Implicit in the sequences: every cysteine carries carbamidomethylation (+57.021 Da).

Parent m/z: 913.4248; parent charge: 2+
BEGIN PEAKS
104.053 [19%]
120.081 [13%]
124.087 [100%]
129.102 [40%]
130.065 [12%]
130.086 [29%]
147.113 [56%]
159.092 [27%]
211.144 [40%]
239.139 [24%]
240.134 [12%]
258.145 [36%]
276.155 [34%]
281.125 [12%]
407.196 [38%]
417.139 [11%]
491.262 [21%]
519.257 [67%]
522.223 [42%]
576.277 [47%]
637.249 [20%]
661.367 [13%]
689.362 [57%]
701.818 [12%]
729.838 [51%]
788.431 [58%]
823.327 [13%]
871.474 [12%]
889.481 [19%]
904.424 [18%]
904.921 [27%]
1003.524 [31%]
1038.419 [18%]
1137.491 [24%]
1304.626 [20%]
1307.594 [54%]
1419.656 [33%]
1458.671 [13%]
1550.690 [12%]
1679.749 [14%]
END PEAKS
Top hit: (+42.01)-PIEHGIVTNWDDMEK (confidence 0.99)
Elemental formula: C80H120N20O27S
Calculated mass: 1824.8352 Da
Share of listed intensity explained: 77%
Peak annotations:
147.113  y1+
276.155  y2+
407.196  y3+
522.223  y4+
637.249  y5+
823.327  y6+
1038.419  y8+
1137.491  y9+
1307.594  y11+
519.257  b4+
576.277  b5+
689.362  b6+
788.431  b7+
889.481  b8+
1003.524  b9+
1304.626  b11+
1419.656  b12+
1550.690  b13+
1679.749  b14+
129.102  y1-H2O+
130.086  y1-NH3+
258.145  y2-H2O+
871.474  b8-H2O+
701.818  b12-NH3++
491.262  a4+
661.367  a6+
904.424  precursor-H2O++
417.139  internal WDD
104.053  immonium M
159.092  immonium W
904.921  precursor-H2O++ 13C

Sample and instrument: The analysed material came from Homo sapiens. These are HCD spectra.